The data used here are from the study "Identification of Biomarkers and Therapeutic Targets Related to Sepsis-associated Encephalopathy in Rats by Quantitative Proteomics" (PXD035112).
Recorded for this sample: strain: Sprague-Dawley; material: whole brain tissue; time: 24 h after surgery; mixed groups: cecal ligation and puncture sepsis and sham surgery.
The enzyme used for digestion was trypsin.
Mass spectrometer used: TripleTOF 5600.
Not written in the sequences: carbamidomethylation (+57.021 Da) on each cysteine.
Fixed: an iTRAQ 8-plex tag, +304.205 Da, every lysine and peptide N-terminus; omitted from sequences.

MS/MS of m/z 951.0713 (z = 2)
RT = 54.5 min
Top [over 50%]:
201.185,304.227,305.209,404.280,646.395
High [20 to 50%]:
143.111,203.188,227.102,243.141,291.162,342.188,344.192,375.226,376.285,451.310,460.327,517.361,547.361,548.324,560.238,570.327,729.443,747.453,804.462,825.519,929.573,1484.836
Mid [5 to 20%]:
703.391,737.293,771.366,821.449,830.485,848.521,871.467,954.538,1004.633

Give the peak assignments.
404.280 is b1; 646.395 is b3; 305.209 is tag ion; 376.285 is a1; 517.361 is b2; 747.453 is b4; 451.310 is y1; 548.324 is y2-NH3; 729.443 is b4-H2O; 825.519 is y4; 929.573 is b6-H2O; 830.485 is b5-H2O; 954.538 is y5

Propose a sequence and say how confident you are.
* VLETTVEIFNK | 99%

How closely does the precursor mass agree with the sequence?
That is an error of +7.9 ppm, since the calculated m/z is 951.0638.

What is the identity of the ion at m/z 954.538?
The ion at m/z 954.538 is y5, corresponding to the last 5 residues (EIFNK), charge 1+.

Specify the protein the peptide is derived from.
Vacuolar protein sorting-associated protein 35 (Vps35, A0A8I6AI89), residues 372 to 382.

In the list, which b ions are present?
b1, b2, b3 and b4.